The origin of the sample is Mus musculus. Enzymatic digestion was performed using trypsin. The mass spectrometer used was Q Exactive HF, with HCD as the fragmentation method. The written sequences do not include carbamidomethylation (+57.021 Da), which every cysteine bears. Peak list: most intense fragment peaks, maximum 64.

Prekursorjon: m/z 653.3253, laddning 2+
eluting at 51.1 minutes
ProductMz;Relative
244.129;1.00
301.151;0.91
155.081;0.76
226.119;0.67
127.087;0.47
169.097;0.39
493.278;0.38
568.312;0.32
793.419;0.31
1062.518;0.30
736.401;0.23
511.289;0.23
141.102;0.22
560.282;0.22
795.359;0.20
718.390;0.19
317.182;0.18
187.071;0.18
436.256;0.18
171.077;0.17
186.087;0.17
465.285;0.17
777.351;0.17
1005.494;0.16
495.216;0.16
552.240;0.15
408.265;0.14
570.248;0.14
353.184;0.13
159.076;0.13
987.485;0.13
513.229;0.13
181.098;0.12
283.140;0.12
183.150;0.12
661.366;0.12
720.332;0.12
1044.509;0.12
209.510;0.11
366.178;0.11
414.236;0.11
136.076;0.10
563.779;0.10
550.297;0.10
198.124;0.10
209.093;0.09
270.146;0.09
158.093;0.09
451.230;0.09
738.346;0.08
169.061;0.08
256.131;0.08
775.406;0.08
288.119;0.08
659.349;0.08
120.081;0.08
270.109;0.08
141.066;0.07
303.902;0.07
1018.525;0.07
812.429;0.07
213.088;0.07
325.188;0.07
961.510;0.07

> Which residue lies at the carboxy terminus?
G = glycine.

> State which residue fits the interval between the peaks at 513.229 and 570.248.
The gap amounts to 57.019; the matching residue is glycine (G) at residue mass 57.021.

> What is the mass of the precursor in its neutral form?
1304.636 Da, the result of (m/z minus 1.00728) times 2.

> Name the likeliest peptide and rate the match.
GETGPAGPAGPIGPAG (near certain)

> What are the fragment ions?
244.129 → y3 +PAG
301.151 → y4 +G
414.236 → y5 +I
511.289 → y6 +P
568.312 → y7 +G
736.401 → y9 +PA
793.419 → y10 +G
961.510 → y12 +PA
1018.525 → y13 +G
187.071 → b2 +GE
288.119 → b3 +T
513.229 → b6 +GPA
570.248 → b7 +G
738.346 → b9 +PA
795.359 → b10 +G
1005.494 → b12 +PI
1062.518 → b13 +G
226.119 → y3-H2O
283.140 → y4-H2O
169.061 → b2-H2O
270.109 → b3-H2O
495.216 → b6-H2O
552.240 → b7-H2O
720.332 → b9-H2O
777.351 → b10-H2O
987.485 → b12-H2O
1044.509 → b13-H2O
159.076 → a2
127.087 → int(GP-CO)
141.102 → int(PA-CO)
155.081 → int(GP)
169.097 → int(PA)
256.131 → int(TGP)
325.188 → int(GPIG)
436.256 → int(PAGPI)
451.230 → int(PAGPAG)
493.278 → int(PAGPIG)

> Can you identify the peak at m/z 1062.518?
Assignment for m/z 1062.518: b13, i.e. the first 13 residues (GETGPAGPAGPIG), charge 1+.